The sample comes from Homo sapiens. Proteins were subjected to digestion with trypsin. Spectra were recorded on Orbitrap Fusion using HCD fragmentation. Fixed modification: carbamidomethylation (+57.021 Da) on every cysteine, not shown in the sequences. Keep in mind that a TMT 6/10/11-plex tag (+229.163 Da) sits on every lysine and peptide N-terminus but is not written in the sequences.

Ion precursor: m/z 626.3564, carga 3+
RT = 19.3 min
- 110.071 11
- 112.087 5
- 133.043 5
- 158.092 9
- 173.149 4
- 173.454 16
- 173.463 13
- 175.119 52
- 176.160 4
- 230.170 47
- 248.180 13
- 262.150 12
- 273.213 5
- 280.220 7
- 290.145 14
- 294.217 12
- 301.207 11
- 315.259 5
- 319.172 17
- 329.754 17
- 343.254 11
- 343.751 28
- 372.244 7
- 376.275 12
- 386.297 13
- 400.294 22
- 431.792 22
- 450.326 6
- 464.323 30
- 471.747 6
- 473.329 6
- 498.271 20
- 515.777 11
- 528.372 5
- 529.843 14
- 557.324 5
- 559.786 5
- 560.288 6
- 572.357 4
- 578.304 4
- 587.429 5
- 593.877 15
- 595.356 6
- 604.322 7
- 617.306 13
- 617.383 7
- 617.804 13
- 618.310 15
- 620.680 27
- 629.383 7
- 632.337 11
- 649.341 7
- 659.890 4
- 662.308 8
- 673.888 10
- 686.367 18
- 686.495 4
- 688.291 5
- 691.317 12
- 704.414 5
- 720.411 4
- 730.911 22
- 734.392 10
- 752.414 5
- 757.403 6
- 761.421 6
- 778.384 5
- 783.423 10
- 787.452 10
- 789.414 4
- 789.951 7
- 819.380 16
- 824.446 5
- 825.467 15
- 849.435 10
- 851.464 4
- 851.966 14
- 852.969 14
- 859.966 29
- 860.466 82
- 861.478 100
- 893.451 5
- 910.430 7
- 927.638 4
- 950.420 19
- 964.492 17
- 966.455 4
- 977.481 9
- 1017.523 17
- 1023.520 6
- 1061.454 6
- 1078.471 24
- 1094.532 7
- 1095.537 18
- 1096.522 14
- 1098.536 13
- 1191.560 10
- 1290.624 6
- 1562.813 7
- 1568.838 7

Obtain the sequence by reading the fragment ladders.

The precursor appears at m/z 626.3564 with charge 3+; its neutral mass is 1876.047 Da.

From a start of water plus a proton (19.018), the y ions read from the C-terminal end:
y1 175.119: +156.101 = R
y ion 691.317: +516.198 = an open gap
y ion 819.380: +128.063 = Q
y ion 950.420: +131.040 = M
y ion 1078.471: +128.051 = Q
y ion 1191.560: +113.089 = L/I
y ion 1290.624: +99.064 = V
MH+ - last y ion: 586.43 = K(+229.16) with the terminal +229.16

b series, read from the N-terminus, starting from a proton (1.007):
b1 587.429: +586.422 = K(+229.16) with the terminal +229.16
b2 686.495: +99.066 = V
b4 927.638: +241.143 = tentatively L/I + Q, order unknown

Putting the steps together: KVLQMQ<gap 516.198>R. This is not a full sequence. Each L may be isoleucine.

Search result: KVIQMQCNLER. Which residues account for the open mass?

C(cam)NLE weighs 516.200, for the gap of 516.198.
Calculated mass 1876.043 Da; observed 1876.047 Da.

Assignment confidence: firm
Annotated peaks: 112.087 [Imm-R-NH3] | 133.043 [Imm-C(cam)] | 158.092 [y1-NH3+] | 175.119 [y1+] | 230.170 [cleaved tag] | 294.217 [b1++] | 343.751 [b2++] | 400.294 [b3++] | 464.323 [b4++] | 529.843 [b5++] | 587.429 [b1+] | 593.877 [b6++] | 620.680 [precursor-NH3+++] | 673.888 [b7++] | 686.495 [b2+] | 691.317 [y5+] | 730.911 [b8++] | 787.452 [b9++] | 819.380 [y6+] | 851.966 [b10++] | 927.638 [b4+] | 950.420 [y7+] | 1061.454 [y8-NH3+] | 1078.471 [y8+] | 1191.560 [y9+] | 1290.624 [y10+]